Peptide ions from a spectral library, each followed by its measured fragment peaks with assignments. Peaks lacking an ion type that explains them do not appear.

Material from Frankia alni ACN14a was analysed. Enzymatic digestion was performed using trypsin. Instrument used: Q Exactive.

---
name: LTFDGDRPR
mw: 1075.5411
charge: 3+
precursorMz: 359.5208
peak_list:
- [86.097, 100, "immonium L/I"]
- [112.087, 7, "immonium R-NH3"]
- [120.081, 30, "immonium F"]
- [175.119, 30, "y1+"]
- [187.144, 36, "a2+"]
- [214.640, 47, "y3++"]
- [221.128, 35, "internal-TF-CO"]
- [231.113, 4, "internal-TF-H2O"]
- [249.124, 5, "internal-TF"]
- [254.160, 5, "y2-H2O+"]
- [272.172, 15, "y2+"]
- [300.664, 98, "y5++"]
- [428.271, 8, "y3+"]
- [431.712, 55, "y7++"]
- [473.228, 7, "y8-H2O++"]
- [482.236, 71, "y8++"]
- [583.297, 12, "y5-NH3+"]
- [698.321, 16, "y6-NH3+"]
- [715.346, 5, "y6+"]
Chance of being right: 99%